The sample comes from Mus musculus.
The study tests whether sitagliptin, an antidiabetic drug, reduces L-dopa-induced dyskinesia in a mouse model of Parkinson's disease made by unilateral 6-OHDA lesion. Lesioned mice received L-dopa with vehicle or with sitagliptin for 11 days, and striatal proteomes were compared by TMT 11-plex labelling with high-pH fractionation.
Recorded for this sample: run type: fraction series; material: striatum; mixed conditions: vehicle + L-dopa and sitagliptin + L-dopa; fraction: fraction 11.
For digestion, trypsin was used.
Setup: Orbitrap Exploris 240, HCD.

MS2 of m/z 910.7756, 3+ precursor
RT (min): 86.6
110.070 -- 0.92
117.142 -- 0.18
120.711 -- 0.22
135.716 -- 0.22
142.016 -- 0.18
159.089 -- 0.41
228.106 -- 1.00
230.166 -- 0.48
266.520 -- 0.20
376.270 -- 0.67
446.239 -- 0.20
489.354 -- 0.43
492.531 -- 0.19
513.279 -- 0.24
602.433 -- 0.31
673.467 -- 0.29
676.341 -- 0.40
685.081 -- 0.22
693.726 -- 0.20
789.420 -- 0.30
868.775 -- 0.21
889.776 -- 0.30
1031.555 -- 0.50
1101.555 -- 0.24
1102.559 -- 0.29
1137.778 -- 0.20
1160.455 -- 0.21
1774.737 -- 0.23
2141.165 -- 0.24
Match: (tmt)-GPEYLTQM(ox)WHFM(ox)C(cam)DALIK(tmt) - 0.90
Theoretical neutral mass: 2729.3421 Da
Explained intensity: 57%
Species: Mus musculus
Stretches of unproven order: G1-E3, T6-D14
Annotated peaks: 376.270: y1, 489.354: y2, 602.433: y3, 673.467: y4, 513.279: b3, 676.341: b4, 789.420: b5, 1031.555: y7-CH4SO, 1101.555: b8-CH4SO, 110.070: H immonium, 159.089: W immonium, 230.166: whole tag, 1102.559: b8-CH4SO isotope